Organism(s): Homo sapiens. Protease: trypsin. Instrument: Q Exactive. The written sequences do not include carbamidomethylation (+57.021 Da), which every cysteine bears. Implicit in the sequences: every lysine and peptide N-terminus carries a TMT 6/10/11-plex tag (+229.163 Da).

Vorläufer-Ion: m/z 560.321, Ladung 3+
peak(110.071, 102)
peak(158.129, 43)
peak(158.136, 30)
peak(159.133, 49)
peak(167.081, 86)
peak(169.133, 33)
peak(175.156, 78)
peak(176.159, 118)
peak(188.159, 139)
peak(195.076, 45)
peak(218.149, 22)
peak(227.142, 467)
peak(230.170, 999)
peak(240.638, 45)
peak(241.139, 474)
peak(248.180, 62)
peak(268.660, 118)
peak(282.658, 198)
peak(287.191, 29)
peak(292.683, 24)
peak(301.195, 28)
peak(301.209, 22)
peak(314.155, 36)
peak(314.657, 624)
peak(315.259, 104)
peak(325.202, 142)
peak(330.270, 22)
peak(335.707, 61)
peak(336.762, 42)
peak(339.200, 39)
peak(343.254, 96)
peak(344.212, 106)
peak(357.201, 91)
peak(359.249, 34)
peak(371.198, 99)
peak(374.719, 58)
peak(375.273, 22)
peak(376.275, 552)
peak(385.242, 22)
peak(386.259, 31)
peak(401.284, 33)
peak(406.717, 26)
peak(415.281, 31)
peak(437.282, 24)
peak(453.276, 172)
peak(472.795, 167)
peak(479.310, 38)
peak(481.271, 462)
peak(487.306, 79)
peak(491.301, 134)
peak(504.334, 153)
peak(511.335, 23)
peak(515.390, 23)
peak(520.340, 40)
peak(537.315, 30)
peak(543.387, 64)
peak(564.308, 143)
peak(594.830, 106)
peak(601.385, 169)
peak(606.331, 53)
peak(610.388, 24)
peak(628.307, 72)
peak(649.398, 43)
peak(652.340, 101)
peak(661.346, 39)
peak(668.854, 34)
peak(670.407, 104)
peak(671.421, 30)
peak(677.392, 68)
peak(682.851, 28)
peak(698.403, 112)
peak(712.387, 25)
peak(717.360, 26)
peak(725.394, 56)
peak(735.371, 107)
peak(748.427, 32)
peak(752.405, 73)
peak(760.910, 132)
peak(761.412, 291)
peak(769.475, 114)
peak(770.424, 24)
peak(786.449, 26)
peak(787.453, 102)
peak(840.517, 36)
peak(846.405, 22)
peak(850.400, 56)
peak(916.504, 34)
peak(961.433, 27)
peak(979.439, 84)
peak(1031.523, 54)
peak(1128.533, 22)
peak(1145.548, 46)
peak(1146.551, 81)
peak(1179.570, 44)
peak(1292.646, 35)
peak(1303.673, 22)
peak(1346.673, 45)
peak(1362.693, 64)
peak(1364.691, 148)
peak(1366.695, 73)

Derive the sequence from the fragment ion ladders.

The precursor has m/z 560.321 and charge 3+, which gives a neutral mass of 1677.941 Da.

The y ladder begins at 19.018 (water plus a proton) and is read from the C-terminus:
y1 376.275: +357.257 = K(+229.16)
y2 491.301: +115.026 = D
y3 606.331: +115.030 = D
y4 735.371: +129.040 = E
y5 850.400: +115.029 = D
y6 979.439: +129.039 = E
The gap from the last y ion to the whole peptide (MH+) is 699.51, which corresponds to a gap (could be K(+229.16) + L/I, after taking off the terminal +229.16, in either order)

From the N-terminus, the b series, with one proton (1.007) as its origin:
b1 343.254: +342.247 = L/I with the terminal +229.16
b? 1303.673: +960.419 = a gap (residues unknown)
Subtract the last b ion from the whole peptide (MH+, less water): 357.26 = K(+229.16)

From b 343.254, y 979.439 and the neutral mass: 357.26 = K(+229.16)

IKEDEDDK is the matched peptide, and its calculated mass is 1677.939 Da. The ladders do not distinguish L from I.

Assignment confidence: confident, 99%
Peak annotations:
ion	m/z
cleaved tag	230.170
y1	376.275
b4++	472.795
y2	491.301
y4	735.371
b6++	594.830
a1	315.259
b7++	652.340
b1	343.254
y6	979.439
y5	850.400
y3	606.331
y1-NH3	359.249
y7++	668.854
b3++	415.281
b5++	537.315
y6-H2O	961.433
y4-H2O	717.360
b7	1303.673